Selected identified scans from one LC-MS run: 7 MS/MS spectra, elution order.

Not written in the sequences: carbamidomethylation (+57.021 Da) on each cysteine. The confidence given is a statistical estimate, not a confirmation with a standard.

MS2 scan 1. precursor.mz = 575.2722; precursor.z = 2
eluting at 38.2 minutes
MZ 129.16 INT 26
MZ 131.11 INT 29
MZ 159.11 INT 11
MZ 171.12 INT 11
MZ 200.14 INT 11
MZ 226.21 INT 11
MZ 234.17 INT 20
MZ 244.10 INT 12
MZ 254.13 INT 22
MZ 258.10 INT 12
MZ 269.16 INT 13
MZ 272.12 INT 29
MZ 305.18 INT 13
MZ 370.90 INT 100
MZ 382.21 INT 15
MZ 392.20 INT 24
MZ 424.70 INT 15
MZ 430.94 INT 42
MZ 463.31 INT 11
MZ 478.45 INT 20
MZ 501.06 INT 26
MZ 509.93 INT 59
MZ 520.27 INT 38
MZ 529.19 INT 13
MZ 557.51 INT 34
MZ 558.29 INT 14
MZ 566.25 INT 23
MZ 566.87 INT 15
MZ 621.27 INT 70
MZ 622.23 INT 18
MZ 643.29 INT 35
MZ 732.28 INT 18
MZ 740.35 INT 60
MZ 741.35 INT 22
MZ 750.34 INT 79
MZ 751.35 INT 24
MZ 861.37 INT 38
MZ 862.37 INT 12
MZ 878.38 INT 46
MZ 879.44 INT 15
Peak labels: y2 +SK = 234.17 | y3 +A = 305.18 | y4 +S = 392.20 | y5 +A = 463.31 | y6 +G = 520.27 | y7 +T = 621.27 | y8 +E = 750.34 | y9 +Q = 878.38 | b2 +[Acetyl]-AG = 171.12 | b3 +T = 272.12 | b5 +QE = 529.19 | y1-H2O = 129.16 | y9-NH3 = 861.37 | b3-H2O = 254.13 | b4-H2O = 382.21 | b8-H2O = 740.35 | a3 = 244.10 | precursor-H2O(2+) = 566.25 | y7 iso1 = 622.23 | b8-H2O iso1 = 741.35 | y8 iso1 = 751.35 | y9-NH3 iso1 = 862.37 | y9 iso1 = 879.44
Rank 1: [Acetyl]-AGTQETGASASK [0.99]
PTMs: acetylation on the N-terminus; Precursor error: -1.0 ppm; Explained intensity: 58%; Observed mass: 1148.530 Da

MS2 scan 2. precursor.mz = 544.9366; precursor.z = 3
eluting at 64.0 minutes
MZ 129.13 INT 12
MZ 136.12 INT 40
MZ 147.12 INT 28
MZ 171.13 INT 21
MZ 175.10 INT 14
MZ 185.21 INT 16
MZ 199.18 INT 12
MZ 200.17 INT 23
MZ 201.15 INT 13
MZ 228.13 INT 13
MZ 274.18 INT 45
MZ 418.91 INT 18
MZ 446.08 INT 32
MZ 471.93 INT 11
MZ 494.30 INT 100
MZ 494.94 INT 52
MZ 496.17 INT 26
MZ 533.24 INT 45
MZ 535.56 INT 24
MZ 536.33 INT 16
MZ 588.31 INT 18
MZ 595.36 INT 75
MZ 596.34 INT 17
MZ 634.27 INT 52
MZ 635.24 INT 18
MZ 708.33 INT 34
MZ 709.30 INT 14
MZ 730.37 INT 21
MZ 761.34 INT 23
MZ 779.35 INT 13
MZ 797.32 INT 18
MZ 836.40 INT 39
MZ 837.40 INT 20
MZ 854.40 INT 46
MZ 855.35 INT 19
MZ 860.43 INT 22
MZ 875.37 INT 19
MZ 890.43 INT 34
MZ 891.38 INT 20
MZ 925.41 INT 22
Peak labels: y1 +R = 175.10 | y2 +V = 274.18 | y4 +GD = 446.08 | y5 +S = 533.24 | y6 +T = 634.27 | y7 +Y = 797.32 | y8 +G = 854.40 | y9 +A = 925.41 | b4(2+) = 199.18 | b6 +VV = 595.36 | b7 +I = 708.33 | b8 +A = 779.35 | b9 +G = 836.40 | b8-H2O = 761.34 | b9(2+) or y8-H2O(2+) = 418.91 | Imm-Y = 136.12 | b6 iso1 = 596.34 | y6 iso1 = 635.24 | b7 iso1 = 709.30 | b9 iso1 = 837.40 | y8 iso1 = 855.35
Rank 1: SHDGVVIAGYTSGDVR [0.99]
PTMs: none; Precursor error: -1.5 ppm; Explained intensity: 56%; Observed mass: 1631.788 Da

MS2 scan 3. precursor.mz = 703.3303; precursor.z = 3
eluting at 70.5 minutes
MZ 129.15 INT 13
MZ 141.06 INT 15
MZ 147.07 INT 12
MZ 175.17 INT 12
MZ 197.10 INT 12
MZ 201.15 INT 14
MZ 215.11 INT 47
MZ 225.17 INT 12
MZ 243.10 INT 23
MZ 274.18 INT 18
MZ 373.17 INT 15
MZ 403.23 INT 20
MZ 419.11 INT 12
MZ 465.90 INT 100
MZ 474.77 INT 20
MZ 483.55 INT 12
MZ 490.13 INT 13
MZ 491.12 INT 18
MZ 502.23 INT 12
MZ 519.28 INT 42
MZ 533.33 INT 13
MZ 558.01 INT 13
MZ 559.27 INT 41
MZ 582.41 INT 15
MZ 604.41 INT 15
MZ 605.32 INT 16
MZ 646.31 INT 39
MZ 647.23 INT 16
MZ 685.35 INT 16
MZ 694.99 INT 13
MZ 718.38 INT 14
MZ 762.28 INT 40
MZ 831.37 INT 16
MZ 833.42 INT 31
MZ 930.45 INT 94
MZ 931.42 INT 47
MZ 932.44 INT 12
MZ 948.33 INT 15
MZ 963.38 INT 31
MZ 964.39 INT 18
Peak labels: y1 +K = 147.07 | y4 +PFQ = 519.28 | y7 +GGE = 762.28 | y8 +A = 833.42 | y9 +P = 930.45 | y9(2+) = 465.90 | b3 +KDE = 373.17 | b9(2+) = 533.33 | y4-NH3 = 502.23 | b8-H2O = 948.33 | y9 iso1 = 931.42
Rank 1: KDEPM[Oxidation]DM[Oxidation]SVIPAGGEPFQK [0.99]
PTMs: oxidation on M5 and oxidation on M7; Precursor error: +4.2 ppm; Explained intensity: 44%; Observed mass: 2106.969 Da

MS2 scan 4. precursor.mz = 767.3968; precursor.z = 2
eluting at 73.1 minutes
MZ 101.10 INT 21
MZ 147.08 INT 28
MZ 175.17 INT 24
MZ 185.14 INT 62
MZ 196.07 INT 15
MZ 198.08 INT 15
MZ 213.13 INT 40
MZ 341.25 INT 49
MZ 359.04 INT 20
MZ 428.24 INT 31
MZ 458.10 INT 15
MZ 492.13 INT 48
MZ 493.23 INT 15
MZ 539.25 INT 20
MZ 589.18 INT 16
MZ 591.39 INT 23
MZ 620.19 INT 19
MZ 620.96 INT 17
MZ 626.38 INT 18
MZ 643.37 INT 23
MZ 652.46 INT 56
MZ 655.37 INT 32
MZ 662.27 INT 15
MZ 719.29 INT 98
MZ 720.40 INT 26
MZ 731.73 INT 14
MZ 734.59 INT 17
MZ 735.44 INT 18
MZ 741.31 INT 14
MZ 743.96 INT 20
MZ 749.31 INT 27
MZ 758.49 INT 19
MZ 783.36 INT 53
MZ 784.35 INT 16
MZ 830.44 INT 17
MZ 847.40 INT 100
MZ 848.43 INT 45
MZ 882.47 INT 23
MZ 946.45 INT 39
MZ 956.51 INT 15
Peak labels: y1 +R = 175.17 | y4 +GM[Oxidation]L = 492.13 | y5 +V = 591.39 | y6 +A = 662.27 | y7 +G = 719.29 | y8 +Q = 847.40 | y9 +V = 946.45 | b2 +LV = 213.13 | b3 +Q = 341.25 | b4 +S = 428.24 | y8-NH3 = 830.44 | a2 = 185.14 | precursor-H2O(2+) = 758.49 | y4 iso1 = 493.23 | y7 iso1 = 720.40 | y8 iso1 = 848.43
Rank 1: LVQSCVQGAVGM[Oxidation]LR [0.99]
PTMs: oxidation on M12; Precursor error: -0.8 ppm; Explained intensity: 55%; Observed mass: 1532.779 Da

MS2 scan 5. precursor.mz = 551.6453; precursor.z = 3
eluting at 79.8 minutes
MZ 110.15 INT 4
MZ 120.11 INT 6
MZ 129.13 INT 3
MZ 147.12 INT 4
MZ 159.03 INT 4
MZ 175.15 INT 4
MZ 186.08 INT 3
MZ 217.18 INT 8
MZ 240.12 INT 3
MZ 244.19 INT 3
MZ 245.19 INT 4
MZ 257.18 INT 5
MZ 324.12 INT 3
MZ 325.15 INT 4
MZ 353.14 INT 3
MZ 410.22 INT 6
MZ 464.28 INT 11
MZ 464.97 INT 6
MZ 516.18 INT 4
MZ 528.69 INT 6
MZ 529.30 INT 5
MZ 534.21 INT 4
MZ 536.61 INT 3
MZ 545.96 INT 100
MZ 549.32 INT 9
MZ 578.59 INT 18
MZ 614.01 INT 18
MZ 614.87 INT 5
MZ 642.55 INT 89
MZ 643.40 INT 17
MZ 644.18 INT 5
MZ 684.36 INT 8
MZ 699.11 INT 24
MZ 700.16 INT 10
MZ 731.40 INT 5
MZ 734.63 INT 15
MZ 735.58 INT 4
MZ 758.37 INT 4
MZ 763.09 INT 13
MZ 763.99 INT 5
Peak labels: y1 +R = 175.15 | y8(2+) = 464.28 | y10(2+) +VE = 578.59 | y11(2+) +A = 614.01 | y12(2+) +G = 642.55 | y13(2+) +L = 699.11 | y14(2+) +A = 734.63 | y15(2+) +G = 763.09 | b2 +QG = 186.08 | b3 +A = 257.18 | b3-NH3 = 240.12 | b5-NH3 = 410.22 | precursor-H2O(3+) = 545.96 | Imm-F = 120.11
Rank 1: QGALGAVEARPFLPAR [0.99]
PTMs: none; Precursor error: -1.1 ppm; Explained intensity: 69%; Observed mass: 1651.914 Da

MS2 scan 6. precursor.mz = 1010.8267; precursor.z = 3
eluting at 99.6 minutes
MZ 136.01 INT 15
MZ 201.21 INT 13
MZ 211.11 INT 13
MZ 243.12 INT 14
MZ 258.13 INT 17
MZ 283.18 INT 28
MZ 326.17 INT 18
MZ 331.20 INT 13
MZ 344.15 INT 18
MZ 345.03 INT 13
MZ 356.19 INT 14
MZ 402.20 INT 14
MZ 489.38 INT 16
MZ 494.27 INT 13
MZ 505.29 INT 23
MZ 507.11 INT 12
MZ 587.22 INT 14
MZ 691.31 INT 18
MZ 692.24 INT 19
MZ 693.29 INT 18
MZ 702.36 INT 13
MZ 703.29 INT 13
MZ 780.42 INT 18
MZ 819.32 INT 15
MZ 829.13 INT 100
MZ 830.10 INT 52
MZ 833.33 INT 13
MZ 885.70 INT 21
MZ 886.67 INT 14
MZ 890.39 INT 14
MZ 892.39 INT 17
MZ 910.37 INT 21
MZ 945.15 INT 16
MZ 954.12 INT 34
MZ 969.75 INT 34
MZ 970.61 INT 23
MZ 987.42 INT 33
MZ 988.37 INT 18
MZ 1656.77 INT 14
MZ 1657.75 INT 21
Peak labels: y3 +GVR = 331.20 | y5 +SS = 505.29 | y7 +SV = 691.31 | y8 +Q = 819.32 | y9 +A = 890.39 | y10 +P = 987.42 | y10(2+) = 494.27 | y19(2+) = 954.12 | b8 = 910.37 | y6-NH3 = 587.22 | b6-H2O = 692.24 | b8-H2O = 892.39 | b18-H2O(2+) = 969.75 | y10 iso1 = 988.37
Rank 1: QHFSPLSLLTPCSSASNESPAQSVSSGVR [0.90]
PTMs: only the fixed ones; Precursor error: +2.3 ppm; Explained intensity: 35%; Observed mass: 3029.458 Da

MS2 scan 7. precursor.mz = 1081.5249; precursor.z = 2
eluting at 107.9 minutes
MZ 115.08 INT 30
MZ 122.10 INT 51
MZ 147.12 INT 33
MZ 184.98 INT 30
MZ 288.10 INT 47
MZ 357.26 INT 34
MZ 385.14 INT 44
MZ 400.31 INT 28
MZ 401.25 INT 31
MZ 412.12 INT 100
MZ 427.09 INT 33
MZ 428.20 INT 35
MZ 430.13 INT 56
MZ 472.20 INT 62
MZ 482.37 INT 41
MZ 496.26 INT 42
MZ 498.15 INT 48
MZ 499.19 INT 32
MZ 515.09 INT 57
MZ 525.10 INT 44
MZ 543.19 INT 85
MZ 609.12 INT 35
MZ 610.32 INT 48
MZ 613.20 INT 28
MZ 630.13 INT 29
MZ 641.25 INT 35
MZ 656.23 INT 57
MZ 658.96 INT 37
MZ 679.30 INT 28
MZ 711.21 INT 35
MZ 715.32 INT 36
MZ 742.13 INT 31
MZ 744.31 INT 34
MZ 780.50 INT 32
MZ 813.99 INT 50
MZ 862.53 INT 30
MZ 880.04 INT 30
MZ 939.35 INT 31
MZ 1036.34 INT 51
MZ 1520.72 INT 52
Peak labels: y1 +K = 147.12 | y4 +DSF = 496.26 | y8 = 939.35 | y9 +P = 1036.34 | y14 = 1520.72 | b5 = 430.13 | b6 +L = 543.19 | b5-H2O = 412.12 | b8-H2O = 711.21 | a2 = 115.08
Rank 1: AADGDLVSPATQPCAVLDSFK [0.90]
PTMs: only the fixed ones; Precursor error: -0.4 ppm; Explained intensity: 31%; Observed mass: 2161.035 Da

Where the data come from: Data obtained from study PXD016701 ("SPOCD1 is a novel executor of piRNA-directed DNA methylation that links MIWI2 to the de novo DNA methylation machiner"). Species: Mus musculus. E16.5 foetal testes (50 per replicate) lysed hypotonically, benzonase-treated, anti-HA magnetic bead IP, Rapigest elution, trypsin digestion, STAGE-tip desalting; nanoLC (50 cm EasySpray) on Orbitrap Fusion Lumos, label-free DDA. The sample: material: foetal testis; time: embryonic day 16.5; genotype: wild type; treatment: benzonase; extract: anti-HA immunoprecipitation. The sample was digested using trypsin. Fragmentation: HCD; instrument: Orbitrap Fusion Lumos. Low-resolution MS/MS; allow 0.5 m/z on fragment masses.